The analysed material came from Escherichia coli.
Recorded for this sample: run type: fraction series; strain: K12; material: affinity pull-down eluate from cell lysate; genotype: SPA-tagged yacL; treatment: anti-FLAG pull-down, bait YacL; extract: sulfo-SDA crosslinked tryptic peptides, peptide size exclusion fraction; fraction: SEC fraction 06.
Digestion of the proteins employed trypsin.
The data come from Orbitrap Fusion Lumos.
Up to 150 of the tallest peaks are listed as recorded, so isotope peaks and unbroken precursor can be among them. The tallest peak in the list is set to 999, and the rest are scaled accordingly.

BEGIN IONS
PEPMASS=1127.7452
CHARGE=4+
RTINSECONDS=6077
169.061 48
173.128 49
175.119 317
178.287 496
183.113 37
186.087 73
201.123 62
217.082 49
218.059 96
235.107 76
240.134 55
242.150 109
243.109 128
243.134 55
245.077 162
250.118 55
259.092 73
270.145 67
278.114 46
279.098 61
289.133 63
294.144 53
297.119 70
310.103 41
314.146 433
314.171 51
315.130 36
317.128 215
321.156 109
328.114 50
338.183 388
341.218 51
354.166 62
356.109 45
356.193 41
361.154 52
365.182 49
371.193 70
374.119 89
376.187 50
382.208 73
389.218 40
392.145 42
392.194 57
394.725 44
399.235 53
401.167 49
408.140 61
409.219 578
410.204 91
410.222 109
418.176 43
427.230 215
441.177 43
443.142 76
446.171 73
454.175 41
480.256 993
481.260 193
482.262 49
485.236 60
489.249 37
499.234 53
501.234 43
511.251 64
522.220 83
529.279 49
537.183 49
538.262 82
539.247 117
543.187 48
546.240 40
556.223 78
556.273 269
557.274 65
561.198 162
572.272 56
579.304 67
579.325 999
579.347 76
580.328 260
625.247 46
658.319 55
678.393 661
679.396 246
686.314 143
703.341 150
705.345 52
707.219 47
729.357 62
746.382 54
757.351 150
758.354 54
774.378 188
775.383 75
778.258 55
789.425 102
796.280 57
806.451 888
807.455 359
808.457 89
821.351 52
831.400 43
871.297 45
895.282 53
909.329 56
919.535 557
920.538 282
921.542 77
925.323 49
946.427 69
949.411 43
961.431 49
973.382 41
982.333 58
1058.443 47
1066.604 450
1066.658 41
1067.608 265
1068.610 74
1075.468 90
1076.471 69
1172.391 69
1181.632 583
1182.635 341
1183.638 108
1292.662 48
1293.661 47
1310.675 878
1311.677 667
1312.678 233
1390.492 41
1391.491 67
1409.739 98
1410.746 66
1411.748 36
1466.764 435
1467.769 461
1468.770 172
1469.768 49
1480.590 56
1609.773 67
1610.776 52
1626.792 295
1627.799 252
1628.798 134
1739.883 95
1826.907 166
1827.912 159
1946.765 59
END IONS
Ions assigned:
mz,ion
169.061,b2-NH3+
173.128,internal SL-CO
175.119,y1+
183.113,internal SL-H2O
186.087,b2+
201.123,internal SL
217.082,internal ES
218.059,internal C[+57.0215]G
235.107,internal AY
242.150,internal QL
243.109,internal NQ
243.134,internal LE
245.077,internal DE
250.118,internal NY-CO
259.092,internal EE
278.114,internal NY
279.098,internal YD
297.119,b3-NH3+
314.146,b3+
317.128,internal C[+57.0215]GV
321.156,y2-NH3+
338.183,y2+
341.218,internal LQV
356.109,internal DEE-H2O
356.193,internal NQL
361.154,internal SLC[+57.0215]
371.193,internal QLE
374.119,internal DEE
376.187,internal DFL
389.218,internal FLQ
392.145,internal EDF
392.194,y3-NH3+
399.235,a4+
401.167,internal GVED
408.140,internal YDE
409.219,y3+
410.204,b4-NH3+
410.222,y3+ isotope
418.176,internal SLC[+57.0215]G
427.230,b4+
441.177,internal NYY
446.171,internal C[+57.0215]GVE
480.256,y4+
481.260,y4+ isotope
482.262,y4+ 2nd isotope
485.236,internal NQLE
537.183,internal YDEE
538.262,b5-H2O+
539.247,b5-NH3+
556.273,b5+
557.274,b5+ isotope
579.325,y5+
580.328,y5+ isotope
678.393,y6+
679.396,y6+ isotope
686.314,b6-NH3+
703.341,b6+
746.382,a7+
757.351,b7-NH3+
758.354,b7-NH3+ isotope
774.378,b7+
775.383,b7+ isotope
789.425,y7-NH3+
806.451,y7+
807.455,y7+ isotope
808.457,y7+ 2nd isotope
831.400,b8+
919.535,y8+
920.538,y8+ isotope
921.542,y8+ 2nd isotope
946.427,b9+
1058.443,b10-NH3+
1066.604,y9+
1067.608,y9+ isotope
1068.610,y9+ 2nd isotope
1075.468,b10+
1076.471,b10+ isotope
1181.632,y10+
1182.635,y10+ isotope
1183.638,y10+ 2nd isotope
1292.662,y11-H2O+
1293.661,y11-H2O+ isotope
1310.675,y11+
1311.677,y11+ isotope
1312.678,y11+ 2nd isotope
1409.739,y12+
1410.746,y12+ isotope
1411.748,y12+ 2nd isotope
1466.764,y13+
1467.769,y13+ isotope
1468.770,y13+ 2nd isotope
1469.768,y13+ 3rd isotope
1480.590,b13+
1609.773,y14-NH3+
1610.776,y14-NH3+ isotope
1626.792,y14+
1627.799,y14+ isotope
1628.798,y14+ 2nd isotope
1739.883,y15+
1826.907,y16+
1827.912,y16+ isotope
Best hit: ANQLEFAGDEM[+15.9949]EEGMNYYDEESLSLC[+57.0215]GVEDFLQVVAAYR
Conf.: moderate, 80%
Also possible: ANQLEFAGDEMEEGM[+15.9949]NYYDEESLSLC[+57.0215]GVEDFLQVVAAYR (very low, 20%)
The site of the modification is ambiguous.
Species: Escherichia coli | Observed mass: 4506.952 Da